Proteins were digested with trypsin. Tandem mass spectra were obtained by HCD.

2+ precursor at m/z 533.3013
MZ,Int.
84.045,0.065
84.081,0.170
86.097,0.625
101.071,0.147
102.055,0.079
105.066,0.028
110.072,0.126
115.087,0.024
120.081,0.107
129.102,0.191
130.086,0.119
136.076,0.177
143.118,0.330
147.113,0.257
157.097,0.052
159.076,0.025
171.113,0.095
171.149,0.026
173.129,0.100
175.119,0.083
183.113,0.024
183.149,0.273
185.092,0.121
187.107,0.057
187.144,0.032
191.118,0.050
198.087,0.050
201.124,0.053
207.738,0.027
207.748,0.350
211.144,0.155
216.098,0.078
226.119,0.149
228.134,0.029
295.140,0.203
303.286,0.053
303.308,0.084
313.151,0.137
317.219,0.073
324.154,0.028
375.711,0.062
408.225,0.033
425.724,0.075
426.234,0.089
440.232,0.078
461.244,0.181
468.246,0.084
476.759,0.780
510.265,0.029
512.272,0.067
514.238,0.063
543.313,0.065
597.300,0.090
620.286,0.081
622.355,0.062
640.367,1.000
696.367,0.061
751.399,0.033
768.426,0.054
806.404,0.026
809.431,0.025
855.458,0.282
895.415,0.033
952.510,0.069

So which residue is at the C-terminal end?
Residue: lysine (K).

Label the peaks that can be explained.
147.113 is y1 +K, 317.219 is y3 +GL, 543.313 is y5 +PE, 640.367 is y6 +P, 768.426 is y7 +Q, 855.458 is y8 +S, 952.510 is y9 +P, 476.759 is y9^2, 211.144 is b2 +LP, 426.234 is b4 +SQ, 806.404 is b8, 129.102 is y1-H2O, 130.086 is y1-NH3, 622.355 is y6-H2O, 751.399 is y7-NH3, 375.711 is y7-H2O^2, 468.246 is y9-NH3^2, 408.225 is b4-H2O, 183.149 is a2, 143.118 is int GL-CO, 157.097 is int PS-CO, 171.113 is int GL, 185.092 is int PS, 198.087 is int SQ-H2O, 216.098 is int SQ, 226.119 is int QP, 295.140 is int PSQ-H2O, 313.151 is int PSQ, 324.154 is int PPE, 84.045 is imm. E-H2O, 84.081 is imm. K-NH3, 86.097 is imm. L/I, 101.071 is imm. Q, 102.055 is imm. E

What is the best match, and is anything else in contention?
LPSQPPEGLK
Match confidence: 99%

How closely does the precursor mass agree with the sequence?
Theoretical m/z 533.3006; mass error +1.3 ppm.

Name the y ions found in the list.
y1, y3, y5, y6, y7, y8 and y9.